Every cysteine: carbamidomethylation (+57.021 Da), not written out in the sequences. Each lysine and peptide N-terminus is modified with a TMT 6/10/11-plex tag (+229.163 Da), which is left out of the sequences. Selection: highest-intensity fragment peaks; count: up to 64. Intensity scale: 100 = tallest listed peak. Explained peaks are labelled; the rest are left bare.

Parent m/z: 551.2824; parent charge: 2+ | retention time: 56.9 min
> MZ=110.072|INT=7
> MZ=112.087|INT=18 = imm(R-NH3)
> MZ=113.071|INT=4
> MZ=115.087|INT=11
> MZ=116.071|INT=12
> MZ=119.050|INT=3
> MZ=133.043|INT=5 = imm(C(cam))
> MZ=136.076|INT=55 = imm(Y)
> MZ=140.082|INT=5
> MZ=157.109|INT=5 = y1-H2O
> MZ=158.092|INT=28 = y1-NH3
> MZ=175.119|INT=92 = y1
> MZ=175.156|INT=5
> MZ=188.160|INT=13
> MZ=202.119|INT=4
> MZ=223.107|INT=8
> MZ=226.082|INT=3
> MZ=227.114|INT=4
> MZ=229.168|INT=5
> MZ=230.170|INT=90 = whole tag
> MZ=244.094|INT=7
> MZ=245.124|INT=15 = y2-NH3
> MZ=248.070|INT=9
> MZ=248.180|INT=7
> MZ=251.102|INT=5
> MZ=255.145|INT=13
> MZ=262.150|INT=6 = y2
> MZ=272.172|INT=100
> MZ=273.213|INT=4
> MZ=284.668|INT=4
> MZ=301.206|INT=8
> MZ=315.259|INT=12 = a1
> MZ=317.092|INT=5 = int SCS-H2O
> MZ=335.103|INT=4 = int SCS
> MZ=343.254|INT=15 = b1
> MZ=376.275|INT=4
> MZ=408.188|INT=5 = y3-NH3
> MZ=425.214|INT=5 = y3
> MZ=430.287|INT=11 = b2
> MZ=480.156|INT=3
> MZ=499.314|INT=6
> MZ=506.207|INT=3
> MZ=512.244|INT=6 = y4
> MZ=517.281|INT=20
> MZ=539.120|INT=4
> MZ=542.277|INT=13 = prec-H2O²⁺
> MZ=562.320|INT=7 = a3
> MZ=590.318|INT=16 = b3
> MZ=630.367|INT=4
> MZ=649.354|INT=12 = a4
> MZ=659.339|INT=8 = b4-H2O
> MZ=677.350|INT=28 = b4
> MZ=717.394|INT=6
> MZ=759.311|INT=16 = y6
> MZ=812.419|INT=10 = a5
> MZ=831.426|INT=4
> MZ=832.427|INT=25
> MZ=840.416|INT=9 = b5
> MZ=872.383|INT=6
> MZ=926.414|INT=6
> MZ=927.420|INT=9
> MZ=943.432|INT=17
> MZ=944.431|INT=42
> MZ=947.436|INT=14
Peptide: LSCSYSR 99%
Modified residues: only the fixed ones | Molecular formula: C43[13C]4H77N12[15N]O15S | Share of listed intensity explained: 54% | Bond coverage: 6 of 6 | Neutral mass: 1100.550 Da | Order not shown by the fragments: none

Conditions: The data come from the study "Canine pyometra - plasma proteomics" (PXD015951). Sample origin: Canis lupus familiaris. The sample: material: blood plasma. The proteins had been digested by trypsin. Acquisition instrument: Q Exactive Plus.